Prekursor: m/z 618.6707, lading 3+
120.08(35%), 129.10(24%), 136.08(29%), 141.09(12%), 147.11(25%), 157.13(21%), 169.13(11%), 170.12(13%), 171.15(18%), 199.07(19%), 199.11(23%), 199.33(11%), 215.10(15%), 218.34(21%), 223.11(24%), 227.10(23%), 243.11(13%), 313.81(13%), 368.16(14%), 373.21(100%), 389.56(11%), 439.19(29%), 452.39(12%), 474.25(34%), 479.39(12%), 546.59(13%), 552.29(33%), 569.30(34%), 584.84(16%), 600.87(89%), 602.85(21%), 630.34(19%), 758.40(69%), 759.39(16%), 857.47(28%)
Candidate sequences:
1. QNAAALVDTLVGAGVTPEK (90%)
Calculated monoisotopic mass: 1852.9894 Da
Mass error: +0.4 ppm
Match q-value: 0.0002
Measured neutral mass: 1852.990 Da
Peptide ends: one end was not made by the enzyme
Residues whose order the peaks leave open: Q1-N2, A3-L6, V7-L10, G12-A13, G14-V15, P17-E18
Fragment assignments: {"129.10": "y1-H2O", "147.11": "y1", "199.11": "internal-TP", "215.10": "internal-VD", "227.10": "internal-PE", "243.11": "b2", "368.16": "b4-NH3", "373.21": "y3", "439.19": "b5-NH3", "474.25": "y4", "569.30": "b6", "630.34": "y6", "758.40": "y8", "857.47": "y9"}

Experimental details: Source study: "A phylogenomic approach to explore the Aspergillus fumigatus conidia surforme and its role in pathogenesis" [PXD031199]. Sample conditions: material: conidial surface peptides (trypsin shaving); medium: potato dextrose agar. The protein sample was treated with trypsin for digestion. Mass spectrometer: Q Exactive HF.